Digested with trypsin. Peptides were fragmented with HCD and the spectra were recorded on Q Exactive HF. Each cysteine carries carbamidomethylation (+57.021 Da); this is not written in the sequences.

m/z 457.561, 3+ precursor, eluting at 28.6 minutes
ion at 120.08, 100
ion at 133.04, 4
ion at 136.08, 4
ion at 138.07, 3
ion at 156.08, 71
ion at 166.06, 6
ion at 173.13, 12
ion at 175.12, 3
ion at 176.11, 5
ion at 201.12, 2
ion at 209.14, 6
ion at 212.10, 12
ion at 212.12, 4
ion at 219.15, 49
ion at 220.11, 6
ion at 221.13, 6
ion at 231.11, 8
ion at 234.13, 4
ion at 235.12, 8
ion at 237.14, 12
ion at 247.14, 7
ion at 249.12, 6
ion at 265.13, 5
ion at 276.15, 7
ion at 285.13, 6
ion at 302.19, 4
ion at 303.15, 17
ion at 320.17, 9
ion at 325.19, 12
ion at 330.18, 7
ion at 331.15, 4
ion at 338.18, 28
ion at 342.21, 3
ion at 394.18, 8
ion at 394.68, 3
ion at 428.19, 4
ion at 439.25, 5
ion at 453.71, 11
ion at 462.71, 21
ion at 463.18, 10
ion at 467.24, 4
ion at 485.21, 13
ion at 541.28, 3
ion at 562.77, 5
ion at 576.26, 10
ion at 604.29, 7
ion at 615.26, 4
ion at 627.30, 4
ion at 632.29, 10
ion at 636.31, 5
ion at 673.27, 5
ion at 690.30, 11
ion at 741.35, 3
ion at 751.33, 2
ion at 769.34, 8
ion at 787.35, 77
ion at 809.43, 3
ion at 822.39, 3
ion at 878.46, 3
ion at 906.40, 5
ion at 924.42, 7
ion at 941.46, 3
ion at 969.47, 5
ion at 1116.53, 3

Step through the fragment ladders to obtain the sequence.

The precursor at m/z 457.561, charge 3+, has a neutral mass of 1369.661 Da.

y series | from C-terminus | start H2O + H+ (19.018):
y1 156.08: +137.06 = H
y2 303.15: +147.07 = F
y3 463.18: +160.03 = C(+57.02)
y4 576.26: +113.08 = L/I
y5 690.30: +114.04 = N
y6 787.35: +97.05 = P
y7 924.42: +137.07 = H
MH+ - last y ion: 446.25 = a gap, left open

Together the steps give {446.25}HPNLCFH, with each open stretch written as its mass. Each L may be isoleucine.

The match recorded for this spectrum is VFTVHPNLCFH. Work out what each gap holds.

446.25 = VFTV (calculated 446.253)
The peptide's calculated mass is 1369.660 Da.

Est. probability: 99%
Fragment assignments: imm F 120.08; y6 787.35; y1 156.08; a2 219.15; internal TVH 338.18; y7²⁺ 462.71; y2 303.15; internal PNLC 485.21; internal PNL 325.19; internal VH 237.14; internal TV-CO 173.13; y5 690.30; y3 463.18; internal PNLCF 632.29; y4 576.26; internal TVH-H2O 320.17; y6²⁺ 394.18; internal HP 235.12; internal FT-H2O 231.11; b2 247.14; y7 924.42; b3-H2O 330.18; internal VH-CO 209.14; internal FT 249.12; y2-H2O 285.13; internal FT-CO 221.13; y10²⁺ 636.31; y9²⁺ 562.77; y5-NH3 673.27; y10-H2O²⁺ 627.30; imm C(cam) 133.04; y1-H2O 138.07; internal TV 201.12